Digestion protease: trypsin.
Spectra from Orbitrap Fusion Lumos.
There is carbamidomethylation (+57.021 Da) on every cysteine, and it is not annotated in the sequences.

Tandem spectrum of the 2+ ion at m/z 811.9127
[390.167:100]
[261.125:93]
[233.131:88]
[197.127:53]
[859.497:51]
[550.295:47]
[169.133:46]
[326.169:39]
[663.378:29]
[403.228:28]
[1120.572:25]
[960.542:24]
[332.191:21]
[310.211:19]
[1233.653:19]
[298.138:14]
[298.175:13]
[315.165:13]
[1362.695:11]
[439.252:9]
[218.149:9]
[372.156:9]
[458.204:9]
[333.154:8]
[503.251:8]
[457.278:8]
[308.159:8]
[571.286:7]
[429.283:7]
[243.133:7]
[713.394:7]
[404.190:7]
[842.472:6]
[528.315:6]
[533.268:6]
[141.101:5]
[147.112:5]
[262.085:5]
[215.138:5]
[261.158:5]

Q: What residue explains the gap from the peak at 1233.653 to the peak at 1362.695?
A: Spacing 129.042 -> glutamate (E), residue mass 129.043.

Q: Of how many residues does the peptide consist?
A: 14 residues in total.

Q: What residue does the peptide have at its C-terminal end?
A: It is lysine (K).

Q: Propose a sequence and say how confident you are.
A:
1. M(ox)LELCTPVIFANAK	0.99

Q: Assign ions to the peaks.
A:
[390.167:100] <b(3)>
[261.125:93] <b(2)>
[233.131:88] <a(2)>
[197.127:53] <b(2)-CH4SO>
[859.497:51] <y(8)>
[550.295:47] <y(5)>
[169.133:46] <n/a>
[326.169:39] <b(3)-CH4SO>
[663.378:29] <y(6)>
[403.228:28] <y(4)>
[1120.572:25] <y(10)>
[960.542:24] <y(9)>
[332.191:21] <y(3)>
[310.211:19] <int. PVI>
[1233.653:19] <y(11)>
[298.138:14] <n/a>
[298.175:13] <int. TPV>
[315.165:13] <y(3)-NH3>
[1362.695:11] <y(12)>
[439.252:9] <b(4)-CH4SO>
[218.149:9] <y(2)>
[372.156:9] <b(3)-H2O>
[458.204:9] <int. CTPV>
[333.154:8] <int. FAN>
[503.251:8] <b(4)>
[457.278:8] <int. PVIF>
[308.159:8] <n/a>
[571.286:7] <n/a>
[429.283:7] <n/a>
[243.133:7] <int. LE>
[713.394:7] <n/a>
[404.190:7] <int. FANA>
[842.472:6] <y(8)-NH3>
[528.315:6] <int. PVIFA>
[533.268:6] <y(5)-NH3>
[141.101:5] <n/a>
[147.112:5] <y(1)>
[262.085:5] <int. CT>
[215.138:5] <int. LE-CO>
[261.158:5] <int. IF>

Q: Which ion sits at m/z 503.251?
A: m/z: 503.251 | Ion: b(4) | Description: the first 4 residues (MLEL), charge 1+